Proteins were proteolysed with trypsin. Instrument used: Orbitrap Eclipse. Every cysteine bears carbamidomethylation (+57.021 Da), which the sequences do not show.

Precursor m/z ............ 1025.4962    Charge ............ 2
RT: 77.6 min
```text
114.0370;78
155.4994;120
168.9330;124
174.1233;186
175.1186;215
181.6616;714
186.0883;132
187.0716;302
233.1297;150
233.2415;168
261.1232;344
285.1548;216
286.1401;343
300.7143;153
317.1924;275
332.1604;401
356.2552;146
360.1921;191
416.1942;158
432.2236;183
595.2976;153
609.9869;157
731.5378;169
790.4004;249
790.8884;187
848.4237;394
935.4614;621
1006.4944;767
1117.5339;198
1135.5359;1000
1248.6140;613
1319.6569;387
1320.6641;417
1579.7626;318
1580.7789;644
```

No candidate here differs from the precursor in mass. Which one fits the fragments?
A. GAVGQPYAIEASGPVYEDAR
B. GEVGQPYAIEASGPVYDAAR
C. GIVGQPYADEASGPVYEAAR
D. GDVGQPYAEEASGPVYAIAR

Option B.

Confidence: near certain
Peak identities: y1 (175.1186), y3 (317.1924), y4 (432.2236), y8 (848.4237), y9 (935.4614), y10 (1006.4944), y11 (1135.5359), y12 (1248.6140), y13 (1319.6569), y15 (1579.7626), y15 2+ (790.4004), b2 (187.0716), b3 (286.1401), y11-H2O (1117.5339), internal GQ (186.0883), internal PY-CO (233.1297), internal PY (261.1232), internal VGQ (285.1548), internal PYA (332.1604), internal PVY (360.1921), y13 isotope (1320.6641)